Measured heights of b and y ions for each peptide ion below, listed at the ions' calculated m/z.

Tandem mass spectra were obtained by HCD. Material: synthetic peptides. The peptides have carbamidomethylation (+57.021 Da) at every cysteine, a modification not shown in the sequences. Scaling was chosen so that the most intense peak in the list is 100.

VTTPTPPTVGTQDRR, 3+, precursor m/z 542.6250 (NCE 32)
166.1137	8	y2 2+
175.1190	6	y1
201.1234	9	b2
331.2201	13	y2
466.7491	2	y8 2+
515.2755	30	y9 2+
563.8018	100	y10 2+
614.3256	23	y11 2+
662.8521	93	y12 2+
713.3759	40	y13 2+
763.8997	13	y14 2+
1029.5436	2	y9
1126.5963	2	y10

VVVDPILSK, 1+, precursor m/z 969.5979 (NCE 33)
147.1128	5	y1
199.1441	24	b2
234.1448	17	y2
298.2125	9	b3
347.2289	35	y3
413.2395	17	b4
510.2922	21	b5
557.3657	100	y5
623.3763	15	b6
672.3926	13	y6
736.4603	7	b7

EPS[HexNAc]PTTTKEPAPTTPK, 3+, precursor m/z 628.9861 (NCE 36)
147.1128	10	y1
227.1026	2	b2
244.1656	100	y2
272.1605	4	y5 2+
345.2133	15	y3
356.2054	2	y7 2+
446.2609	4	y4
543.3137	39	y5
585.8219	2	y11 2+
614.3508	3	y6
636.3457	1	y12 2+
684.8721	21	y13 2+
711.4036	44	y7
840.4462	15	y8
968.5411	14	y9
1069.5887	17	y10
1170.6365	10	y11
1271.6842	3	y12
1368.7369	3	y13

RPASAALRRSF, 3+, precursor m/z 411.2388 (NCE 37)
166.0863	18	y1
254.1611	11	b2
325.1983	29	b3
375.2245	4	y6 2+
409.2194	14	y3
410.7430	5	y7 2+
412.2303	72	b4
454.2591	9	y8 2+
483.2674	69	b5
489.7776	26	y9 2+
538.3040	100	y10 2+
554.3045	31	b6
667.3886	10	b7
907.5108	4	y8

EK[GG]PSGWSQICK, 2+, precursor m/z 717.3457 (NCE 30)
147.1128	3	y1
307.1435	11	y2
372.1878	19	b2
400.1903	2	b6 2+
420.2275	5	y3
531.7555	10	y9 2+
548.2861	3	y4
635.3181	10	y5
652.8244	3	y10 2+
821.3975	3	y6
878.4189	8	y7
965.4509	7	y8
1062.5037	100	y9

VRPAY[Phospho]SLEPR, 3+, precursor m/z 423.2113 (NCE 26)
136.5895	2	y2 2+
175.1190	10	y1
256.1768	25	b2
257.6528	3	y4 2+
272.1717	100	y2
301.1689	2	y5 2+
334.1518	26	b5 2+
377.6678	11	b6 2+
401.2143	48	y3
424.2667	43	b4
434.2098	4	b7 2+
498.7311	4	b8 2+
506.7286	21	y8 2+
514.2984	22	y4
584.7792	12	y9 2+
601.3304	30	y5
667.2963	16	b5
754.3284	35	b6
844.3600	5	y6
867.4124	13	b7
915.3972	2	y7
996.4550	1	b8

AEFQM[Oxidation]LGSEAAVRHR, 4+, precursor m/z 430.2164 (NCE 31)
175.1190	24	y1
201.0870	15	b2
312.1779	3	y2
319.6959	2	y5 2+
348.1554	3	b3
355.2144	17	y6 2+
419.7357	10	y7 2+
463.2518	30	y8 2+
476.2140	12	b4
491.7625	100	y9 2+
548.3045	29	y10 2+
621.8222	9	y11 2+
623.2494	8	b5